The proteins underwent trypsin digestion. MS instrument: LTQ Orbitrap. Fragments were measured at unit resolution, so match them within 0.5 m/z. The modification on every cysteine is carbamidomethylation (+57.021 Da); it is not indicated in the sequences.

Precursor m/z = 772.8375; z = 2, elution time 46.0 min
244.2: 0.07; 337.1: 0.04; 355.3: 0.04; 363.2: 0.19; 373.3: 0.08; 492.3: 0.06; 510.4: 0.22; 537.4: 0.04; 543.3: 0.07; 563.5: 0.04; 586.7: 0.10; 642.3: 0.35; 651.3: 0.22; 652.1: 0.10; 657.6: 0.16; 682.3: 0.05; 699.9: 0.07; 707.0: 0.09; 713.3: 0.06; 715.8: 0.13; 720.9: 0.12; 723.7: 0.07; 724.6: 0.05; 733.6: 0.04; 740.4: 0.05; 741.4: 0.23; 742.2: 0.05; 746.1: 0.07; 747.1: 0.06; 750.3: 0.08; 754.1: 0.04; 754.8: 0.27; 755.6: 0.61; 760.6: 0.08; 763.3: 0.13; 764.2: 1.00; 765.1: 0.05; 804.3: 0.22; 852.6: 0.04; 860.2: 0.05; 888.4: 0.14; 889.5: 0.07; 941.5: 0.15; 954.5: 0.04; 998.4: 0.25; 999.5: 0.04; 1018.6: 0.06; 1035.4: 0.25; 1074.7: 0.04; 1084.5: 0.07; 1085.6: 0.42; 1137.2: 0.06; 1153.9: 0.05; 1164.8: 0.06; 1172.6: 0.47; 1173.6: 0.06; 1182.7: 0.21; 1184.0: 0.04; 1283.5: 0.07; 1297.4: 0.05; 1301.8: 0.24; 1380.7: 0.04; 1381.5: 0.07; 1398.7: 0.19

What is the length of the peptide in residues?
Its length is 13 residues.

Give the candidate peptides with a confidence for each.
{"NEESSGHFFFTDK": "secure, 99%"}

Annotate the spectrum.
- 363.2: y3+
- 510.4: y4+
- 657.6: y5+
- 804.3: y6+
- 941.5: y7+
- 998.4: y8+
- 1085.6: y9+
- 1172.6: y10+
- 586.7: y10++
- 1301.8: y11+
- 651.3: y11++
- 715.8: y12++
- 373.3: b3+
- 741.4: b7+
- 888.4: b8+
- 1035.4: b9+
- 1182.7: b10+
- 1398.7: b12+
- 492.3: y4-H2O+
- 707.0: y12-H2O++
- 355.3: b3-H2O+
- 1018.6: b9-NH3+
- 1164.8: b10-H2O+
- 1380.7: b12-H2O+
- 1381.5: b12-NH3+
- 713.3: a7+
- 642.3: b11++ or y11-H2O++
- 764.2: precursor-H2O++
- 742.2: b7+ 13C
- 889.5: b8+ 13C
- 999.5: y8+ 13C
- 1173.6: y10+ 13C

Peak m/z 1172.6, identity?
It is y10+ at m/z 1172.6: the last 10 residues (SSGHFFFTDK), charge 1+.

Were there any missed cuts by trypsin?
Count: 0.